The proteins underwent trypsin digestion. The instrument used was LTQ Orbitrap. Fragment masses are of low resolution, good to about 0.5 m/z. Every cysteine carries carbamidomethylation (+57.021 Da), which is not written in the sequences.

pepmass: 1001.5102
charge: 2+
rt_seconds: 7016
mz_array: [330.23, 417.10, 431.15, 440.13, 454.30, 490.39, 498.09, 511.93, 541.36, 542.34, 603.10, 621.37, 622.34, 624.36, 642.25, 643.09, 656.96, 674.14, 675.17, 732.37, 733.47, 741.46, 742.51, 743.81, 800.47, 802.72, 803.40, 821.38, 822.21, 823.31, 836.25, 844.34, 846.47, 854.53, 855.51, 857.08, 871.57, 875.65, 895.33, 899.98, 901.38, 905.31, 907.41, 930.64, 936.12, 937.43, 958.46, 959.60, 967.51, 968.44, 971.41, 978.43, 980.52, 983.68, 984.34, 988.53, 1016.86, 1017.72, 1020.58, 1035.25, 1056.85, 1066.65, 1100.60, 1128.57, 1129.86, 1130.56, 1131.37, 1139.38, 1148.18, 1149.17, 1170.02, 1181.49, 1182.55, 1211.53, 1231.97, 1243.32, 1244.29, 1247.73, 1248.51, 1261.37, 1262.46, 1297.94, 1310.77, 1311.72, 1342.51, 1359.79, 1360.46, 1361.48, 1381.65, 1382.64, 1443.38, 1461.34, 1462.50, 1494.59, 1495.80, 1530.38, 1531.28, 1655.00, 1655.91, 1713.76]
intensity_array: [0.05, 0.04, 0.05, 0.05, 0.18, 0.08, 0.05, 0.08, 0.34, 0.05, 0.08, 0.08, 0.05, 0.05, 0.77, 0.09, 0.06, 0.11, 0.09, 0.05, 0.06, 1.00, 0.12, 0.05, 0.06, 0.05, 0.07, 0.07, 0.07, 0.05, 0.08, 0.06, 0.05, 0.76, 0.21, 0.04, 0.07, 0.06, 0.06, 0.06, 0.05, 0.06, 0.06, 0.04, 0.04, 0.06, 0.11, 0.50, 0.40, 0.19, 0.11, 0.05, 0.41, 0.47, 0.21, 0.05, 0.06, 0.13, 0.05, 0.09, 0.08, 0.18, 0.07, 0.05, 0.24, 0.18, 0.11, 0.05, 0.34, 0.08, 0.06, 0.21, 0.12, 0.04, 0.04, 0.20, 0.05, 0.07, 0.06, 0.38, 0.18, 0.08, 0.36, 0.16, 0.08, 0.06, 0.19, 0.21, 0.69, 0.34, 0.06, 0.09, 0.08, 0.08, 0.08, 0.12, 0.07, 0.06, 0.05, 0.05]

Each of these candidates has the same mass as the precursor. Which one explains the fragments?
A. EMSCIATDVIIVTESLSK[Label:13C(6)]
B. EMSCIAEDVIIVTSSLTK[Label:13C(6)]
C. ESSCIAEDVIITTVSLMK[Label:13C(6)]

Candidate B. The b and y ion matches total 9 for A, 22 for B and 1 for C.

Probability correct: 0.99
What each peak is: 454.30 y4; 541.36 y5; 642.25 y6; 741.46 y7; 854.53 y8; 967.51 y9; 1066.65 y10; 1181.49 y11; 1310.77 y12; 1381.65 y13; 1494.59 y14; 1655.00 y15; 871.57 y16++; 821.38 b7; 936.12 b8; 1035.25 b9; 1148.18 b10; 1261.37 b11; 1360.46 b12; 624.36 y6-H2O; 603.10 b5-H2O; 674.14 b6-H2O; 803.40 b7-H2O; 1130.56 b10-H2O; 1342.51 b12-H2O; 542.34 y5 isotope; 643.09 y6 isotope; 742.51 y7 isotope; 855.51 y8 isotope; 968.44 y9 isotope; 1131.37 b10-H2O isotope; 1149.17 b10 isotope; 1182.55 y11 isotope; 1262.46 b11 isotope; 1311.72 y12 isotope; 1382.64 y13 isotope; 1655.91 y15 isotope